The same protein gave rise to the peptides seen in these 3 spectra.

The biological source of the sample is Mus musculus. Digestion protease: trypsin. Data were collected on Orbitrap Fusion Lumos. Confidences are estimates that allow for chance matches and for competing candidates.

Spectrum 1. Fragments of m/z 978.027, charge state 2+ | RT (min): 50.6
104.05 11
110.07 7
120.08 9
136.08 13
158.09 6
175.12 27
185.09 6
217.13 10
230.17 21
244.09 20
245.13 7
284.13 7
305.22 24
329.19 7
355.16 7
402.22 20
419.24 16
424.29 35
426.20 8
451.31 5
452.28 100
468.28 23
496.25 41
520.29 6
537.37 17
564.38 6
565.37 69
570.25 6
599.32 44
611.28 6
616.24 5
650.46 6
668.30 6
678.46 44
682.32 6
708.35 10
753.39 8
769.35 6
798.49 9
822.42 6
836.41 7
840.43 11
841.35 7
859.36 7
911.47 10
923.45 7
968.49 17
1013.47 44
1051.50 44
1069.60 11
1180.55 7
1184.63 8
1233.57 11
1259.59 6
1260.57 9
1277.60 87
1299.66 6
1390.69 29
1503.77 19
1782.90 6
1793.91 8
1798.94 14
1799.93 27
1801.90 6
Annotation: 175.12 y1+ +R, 419.24 y3+ +PF, 520.29 y4+ +T, 708.35 y6+ +GM, 836.41 y7+ +Q, 923.45 y8+ +S, 1051.50 y10+ +GA, 1180.55 y11+ +E, 1277.60 y12+ +P, 1390.69 y13+ +L, 1503.77 y14+ +I, 452.28 b1+ +(+304.21)-F, 565.37 b2+ +I, 678.46 b3+ +L, 158.09 y1-NH3+, 402.22 y3-NH3+, 1259.59 y12-H2O+, 1260.57 y12-NH3+, 424.29 a1+, 537.37 a2+, 650.46 a3+, 217.13 int. PF-CO, 245.13 int. PF, 284.13 int. PEG, 355.16 int. PEGA, 104.05 immonium M, 120.08 immonium F, 305.22 cleaved tag
Leading candidate: (+304.21)-FILPEGASQGMTPFR
Reliability: 0.99
Runners-up: none found

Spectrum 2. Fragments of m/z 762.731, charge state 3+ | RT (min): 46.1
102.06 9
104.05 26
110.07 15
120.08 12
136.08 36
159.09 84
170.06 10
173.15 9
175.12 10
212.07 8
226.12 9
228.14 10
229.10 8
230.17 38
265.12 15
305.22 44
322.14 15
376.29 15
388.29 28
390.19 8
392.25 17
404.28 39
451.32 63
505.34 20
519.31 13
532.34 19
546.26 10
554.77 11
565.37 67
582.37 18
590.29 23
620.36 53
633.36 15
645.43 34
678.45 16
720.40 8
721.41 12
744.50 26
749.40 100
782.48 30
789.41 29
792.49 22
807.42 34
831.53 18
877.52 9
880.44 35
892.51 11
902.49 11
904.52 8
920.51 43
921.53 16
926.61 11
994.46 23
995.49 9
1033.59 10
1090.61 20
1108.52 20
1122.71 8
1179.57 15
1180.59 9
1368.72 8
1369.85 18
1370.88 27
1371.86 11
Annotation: 451.32 y1+ +K(+304.21), 565.37 y2+ +N, 678.45 y3+ +L, 792.49 y4+ +N, 921.53 y5+ +E, 392.25 b1+ +(+304.21)-S, 505.34 b2+ +I, 620.36 b3+ +D, 749.40 b4+ +E, 880.44 b5+ +M, 1108.52 b7+ +NN, 1179.57 b8+ +A, 904.52 y5-NH3+, 102.06 immonium E, 104.05 immonium M, 159.09 immonium W, 305.22 cleaved tag
Leading candidate: (+304.21)-SIDEMNNAWENLNK(+304.21)
Reliability: 0.99
Runners-up: none found
Probable second peptide in the scan: (+304.21)-VQLVSIMK(+304.21) (2+, m/z 763.49): 532.34 b2+, 645.43 b3+, 744.50 b4+, 782.48 y4+, 831.53 b5+

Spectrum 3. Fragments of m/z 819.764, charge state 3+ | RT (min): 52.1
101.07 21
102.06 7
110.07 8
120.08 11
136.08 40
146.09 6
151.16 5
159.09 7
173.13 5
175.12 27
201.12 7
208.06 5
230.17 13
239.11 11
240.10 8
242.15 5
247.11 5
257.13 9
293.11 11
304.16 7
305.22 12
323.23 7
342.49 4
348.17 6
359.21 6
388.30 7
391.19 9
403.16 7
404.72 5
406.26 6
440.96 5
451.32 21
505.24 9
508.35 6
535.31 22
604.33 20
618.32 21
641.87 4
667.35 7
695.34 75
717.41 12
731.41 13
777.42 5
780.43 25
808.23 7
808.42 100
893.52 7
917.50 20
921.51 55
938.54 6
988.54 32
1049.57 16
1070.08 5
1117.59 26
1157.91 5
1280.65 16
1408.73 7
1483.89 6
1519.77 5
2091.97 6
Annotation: 175.12 y1+ +R, 304.16 y2+ +E, 391.19 y3+ +S, 505.24 y4+ +N, 618.32 y5+ +L, 731.41 y6+ +L, 917.50 y8+ +VS, 988.54 y9+ +A, 1117.59 y10+ +E, 1280.65 y11+ +Y, 1408.73 y12+ +Q, 406.26 b1+ +(+304.21)-T, 535.31 b2+ +E, 695.34 b3+ +C(+57.02), 808.42 b4+ +L, 921.51 b5+ +I, 1049.57 b6+ +Q, 1519.77 y13-NH3+, 667.35 a3+, 780.43 a4+, 173.13 int. SL-CO, 201.12 int. SL, 242.15 int. IQ, 257.13 int. QQ, 293.11 int. YE, 101.07 immonium Q, 102.06 immonium E, 136.08 immonium Y, 305.22 cleaved tag
Leading candidate: (+304.21)-TEC(+57.02)LIQQYEAVSLLNSER
Reliability: 0.99
Runners-up: none found

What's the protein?
Microtubule-actin cross-linking factor 1, isoforms 6/7 (Macf1, Q69ZZ9).